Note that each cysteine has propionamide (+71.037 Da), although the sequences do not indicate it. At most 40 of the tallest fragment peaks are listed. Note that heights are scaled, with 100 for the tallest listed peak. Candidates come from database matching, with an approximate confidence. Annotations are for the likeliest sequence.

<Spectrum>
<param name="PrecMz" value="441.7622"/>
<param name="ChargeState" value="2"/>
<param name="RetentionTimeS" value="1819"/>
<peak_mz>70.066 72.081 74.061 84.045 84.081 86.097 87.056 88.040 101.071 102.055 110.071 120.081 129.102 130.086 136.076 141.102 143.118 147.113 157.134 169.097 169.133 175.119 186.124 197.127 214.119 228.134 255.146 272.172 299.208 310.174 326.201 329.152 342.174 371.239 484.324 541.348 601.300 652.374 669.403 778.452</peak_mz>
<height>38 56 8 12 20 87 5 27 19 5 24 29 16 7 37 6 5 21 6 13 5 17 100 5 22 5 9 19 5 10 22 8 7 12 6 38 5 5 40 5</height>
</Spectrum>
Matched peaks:
175.119,y1 +R
272.172,y2 +P
371.239,y3 +V
484.324,y4 +I
541.348,y5 +G
669.403,y6 +Q
214.119,b2 +NV
342.174,b3 +Q
255.146,y2-NH3
652.374,y6-NH3
87.056,a1
186.124,a2
169.133,internal VP-CO
197.127,internal VP
228.134,internal VQ
70.066,P immonium
72.081,V immonium
84.045,Q-NH3 immonium
86.097,L/I immonium
101.071,Q immonium
Hits:
1. NVQGIVPR	very strong, 99%
Elemental formula: C38H67N13O11; Calculated mass: 881.5083 Da; Explained intensity: 65%; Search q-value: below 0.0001; From protein: Phosphatidylcholine:ceramide cholinephosphotransferase 1 (SGMS1, A0A3Q1M660); Location: 380-387; Taxon: Bos taurus

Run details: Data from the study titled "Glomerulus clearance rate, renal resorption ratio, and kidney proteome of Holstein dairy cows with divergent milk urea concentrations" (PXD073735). This one is from Bos taurus. Sample details: strain: German Holstein; material: kidney cortex and medulla; medium: total mixed ration, 15% crude protein. Digest: trypsin. Acquisition was done on Q Exactive HF.